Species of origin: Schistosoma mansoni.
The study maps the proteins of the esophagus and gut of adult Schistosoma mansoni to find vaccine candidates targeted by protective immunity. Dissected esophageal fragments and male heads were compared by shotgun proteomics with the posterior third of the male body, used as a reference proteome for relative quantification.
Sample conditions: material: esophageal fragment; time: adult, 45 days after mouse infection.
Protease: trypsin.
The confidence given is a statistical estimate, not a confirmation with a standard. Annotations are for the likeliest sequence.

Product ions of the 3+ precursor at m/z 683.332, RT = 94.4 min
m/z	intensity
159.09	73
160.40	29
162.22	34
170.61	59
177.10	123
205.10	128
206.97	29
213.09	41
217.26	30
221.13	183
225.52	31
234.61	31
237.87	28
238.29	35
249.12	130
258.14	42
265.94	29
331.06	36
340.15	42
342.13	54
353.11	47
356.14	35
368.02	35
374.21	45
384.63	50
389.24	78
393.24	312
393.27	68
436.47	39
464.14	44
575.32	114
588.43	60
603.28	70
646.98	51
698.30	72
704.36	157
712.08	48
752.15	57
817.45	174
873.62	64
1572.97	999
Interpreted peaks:
m/z 159.09: imm(W)
m/z 177.10: a2
m/z 205.10: b2
m/z 258.14: y2-H2O
m/z 342.13: internal PDE
m/z 389.24: y3
m/z 575.32: y4
m/z 698.30: internal PDEQLD
m/z 704.36: y5
m/z 817.45: y6
Assignment: GFSPDEQLDEIIEWLEK
Reliability: high
Mods: none
Elemental formula: C93H138N20O32
Calculated mass: 2046.9786 Da
Bonds covered: 5 of 16
Protein: Lupus la ribonucleoprotein, putative (C4QIH2)
Location: 109-125
Protein's organism: Schistosoma mansoni
Observed mass: 2046.974 Da
Order not fixed by the main ion series: G1-F2, S3-I11, L15-K17